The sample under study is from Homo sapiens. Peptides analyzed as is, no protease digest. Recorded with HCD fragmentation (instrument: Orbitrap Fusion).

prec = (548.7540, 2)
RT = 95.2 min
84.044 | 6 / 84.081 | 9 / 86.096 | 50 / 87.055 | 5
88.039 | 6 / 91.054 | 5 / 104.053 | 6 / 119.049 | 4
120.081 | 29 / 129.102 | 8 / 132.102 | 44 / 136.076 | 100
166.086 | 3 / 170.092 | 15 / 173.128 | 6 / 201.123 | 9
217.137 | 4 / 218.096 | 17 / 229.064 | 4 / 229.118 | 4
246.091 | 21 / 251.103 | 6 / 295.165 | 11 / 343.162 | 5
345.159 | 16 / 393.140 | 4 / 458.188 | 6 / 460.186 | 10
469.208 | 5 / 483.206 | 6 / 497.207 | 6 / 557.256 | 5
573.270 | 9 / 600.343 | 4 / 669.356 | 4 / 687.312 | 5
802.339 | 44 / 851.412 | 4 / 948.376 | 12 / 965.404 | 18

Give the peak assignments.
136.08 immonium Y, 86.10 immonium L/I, 802.34 b7+, 132.10 y1+, 246.09 b2+, 965.40 b8+, 218.10 a2+, 345.16 b3+, 948.38 b8-NH3+, 295.17 y2+, 460.19 b4+, 201.12 int DL-CO, 573.27 b5+, 458.19 int DLND, 104.05 immonium M, 88.04 immonium D, 87.06 a1+, 343.16 int DLN, 687.31 b6+, 229.12 int DL, 851.41 y7+, 229.06 b2-NH3+, 393.14 int NDY

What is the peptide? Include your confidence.
NMVDLNDYL
Certainty: high, 99%

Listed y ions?
y1, y2 and y7.

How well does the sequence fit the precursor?
m/z (calc) = 548.7526; error = +2.5 ppm.

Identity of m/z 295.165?
m/z 295.165 corresponds to y2+, i.e. the last 2 residues (YL), charge 1+.